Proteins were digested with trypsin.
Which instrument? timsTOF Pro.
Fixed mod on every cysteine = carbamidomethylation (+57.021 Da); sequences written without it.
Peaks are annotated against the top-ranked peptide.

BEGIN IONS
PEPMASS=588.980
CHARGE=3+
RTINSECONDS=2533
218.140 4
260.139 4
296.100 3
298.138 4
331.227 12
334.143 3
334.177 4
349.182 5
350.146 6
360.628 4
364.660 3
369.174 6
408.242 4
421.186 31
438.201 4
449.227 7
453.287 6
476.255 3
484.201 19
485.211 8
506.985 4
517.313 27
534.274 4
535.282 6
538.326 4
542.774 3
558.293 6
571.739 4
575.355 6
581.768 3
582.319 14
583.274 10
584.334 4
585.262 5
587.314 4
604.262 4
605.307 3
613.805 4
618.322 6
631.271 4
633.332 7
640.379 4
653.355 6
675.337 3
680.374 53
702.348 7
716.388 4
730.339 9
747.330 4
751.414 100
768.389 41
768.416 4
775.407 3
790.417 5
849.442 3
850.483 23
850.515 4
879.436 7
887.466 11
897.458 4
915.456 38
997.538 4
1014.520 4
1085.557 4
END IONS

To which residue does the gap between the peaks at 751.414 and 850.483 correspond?
The observed gap, 99.069, agrees with the residue mass of valine (V), 99.068.

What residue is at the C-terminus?
Lysine, K.

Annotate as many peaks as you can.
218.14 (b5-H2O^2); 298.14 (int PAE); 334.18 (int VAY); 369.17 (int PAEA); 421.19 (int AYW); 449.23 (b9-H2O^2); 453.29 (b5); 484.20 (int PAEAD); 517.31 (y4); 534.27 (b11-H2O^2); 582.32 (b6); 631.27 (int PAEADF); 653.36 (b7); 680.37 (y5); 751.41 (y6); 768.39 (b8); 790.42 (y14^2); 850.48 (y7); 887.47 (a9); 897.46 (b9-H2O); 915.46 (b9); 997.54 (y8); 1014.52 (b10); 1085.56 (b11)

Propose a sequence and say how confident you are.
  GKVPAEADFVAYWIAK (almost certain, 99%)